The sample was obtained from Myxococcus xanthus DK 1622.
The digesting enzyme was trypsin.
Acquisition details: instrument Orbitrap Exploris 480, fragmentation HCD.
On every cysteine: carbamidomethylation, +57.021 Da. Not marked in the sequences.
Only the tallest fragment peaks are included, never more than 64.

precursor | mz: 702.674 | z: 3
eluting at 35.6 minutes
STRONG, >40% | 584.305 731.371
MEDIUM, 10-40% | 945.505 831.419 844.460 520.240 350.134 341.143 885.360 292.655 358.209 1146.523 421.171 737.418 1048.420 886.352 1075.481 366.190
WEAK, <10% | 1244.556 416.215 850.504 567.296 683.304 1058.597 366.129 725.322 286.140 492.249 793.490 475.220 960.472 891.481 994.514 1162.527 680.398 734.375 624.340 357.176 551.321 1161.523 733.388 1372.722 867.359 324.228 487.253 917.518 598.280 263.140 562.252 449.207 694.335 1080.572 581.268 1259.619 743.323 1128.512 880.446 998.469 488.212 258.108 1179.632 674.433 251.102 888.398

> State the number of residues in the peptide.
Residue count: 18.

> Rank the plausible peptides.
#1 YADAVYSDYLTLFPENPK: 99%

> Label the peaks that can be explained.
- 251.102: int. YS
- 258.108: int. ADA
- 263.140: int. VY
- 286.140: int. DAV
- 292.655: y5(2+)
- 341.143: int. PEN
- 350.134: b3
- 357.176: int. ADAV
- 358.209: y3
- 366.129: int. YSD
- 366.190: y6(2+)
- 421.171: b4
- 487.253: y4
- 488.212: int. FPEN
- 492.249: a5
- 520.240: b5
- 584.305: y5
- 683.304: b6
- 731.371: y6
- 844.460: y7
- 867.359: b8-H2O
- 885.360: b8
- 945.505: y8
- 1048.420: b9
- 1058.597: y9
- 1161.523: b10
- 1162.527: b10+i
- 1244.556: b11-H2O

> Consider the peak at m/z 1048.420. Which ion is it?
Assignment for m/z 1048.420: b9, i.e. the first 9 residues (YADAVYSDY), charge 1+.